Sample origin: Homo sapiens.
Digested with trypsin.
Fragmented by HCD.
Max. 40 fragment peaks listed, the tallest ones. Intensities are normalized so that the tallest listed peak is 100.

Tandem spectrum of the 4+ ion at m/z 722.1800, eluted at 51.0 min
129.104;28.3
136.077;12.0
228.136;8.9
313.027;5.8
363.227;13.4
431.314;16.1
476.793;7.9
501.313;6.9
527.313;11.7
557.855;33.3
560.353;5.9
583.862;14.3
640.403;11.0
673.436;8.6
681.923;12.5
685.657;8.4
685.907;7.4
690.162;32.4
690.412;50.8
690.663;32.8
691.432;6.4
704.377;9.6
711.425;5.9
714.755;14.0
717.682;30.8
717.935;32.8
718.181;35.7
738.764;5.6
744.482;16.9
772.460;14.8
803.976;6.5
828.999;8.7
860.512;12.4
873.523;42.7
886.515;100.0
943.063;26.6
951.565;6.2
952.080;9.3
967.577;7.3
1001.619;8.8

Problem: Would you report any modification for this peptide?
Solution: No, nothing to report.

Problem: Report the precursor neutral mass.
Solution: The value is 2884.691 Da, the product of (m/z − 1.00728) and 4.

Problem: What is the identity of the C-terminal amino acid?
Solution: Lysine, written K.

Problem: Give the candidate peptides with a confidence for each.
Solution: RRAVIEVQTLITYIDLKEALEKRK [high, 99%]

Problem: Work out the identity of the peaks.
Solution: 431.314 -> y3; 560.353 -> y4; 673.436 -> y5; 744.482 -> y6; 873.523 -> y7; 1001.619 -> y8; 501.313 -> y8++; 557.855 -> y9++; 803.976 -> y13++; 860.512 -> y14++; 967.577 -> y16++; 363.227 -> b6++; 476.793 -> b8++; 527.313 -> b9++; 583.862 -> b10++; 640.403 -> b11++; 772.460 -> b13++; 828.999 -> b14++; 886.515 -> b15++; 943.063 -> b16++; 714.755 -> b18+++; 129.104 -> y1-H2O; 681.923 -> b12-H2O++; 717.682 -> prec-H2O++++; 717.935 -> prec-NH3++++; 228.136 -> internal VQ; 136.077 -> immonium Y; 718.181 -> prec-NH3++++ isotope

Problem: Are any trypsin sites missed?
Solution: 5 altogether: after R1, R2, K17, K22 and R23.

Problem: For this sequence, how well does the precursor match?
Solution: The error is +1.6 ppm, given a calculated m/z of 722.1788.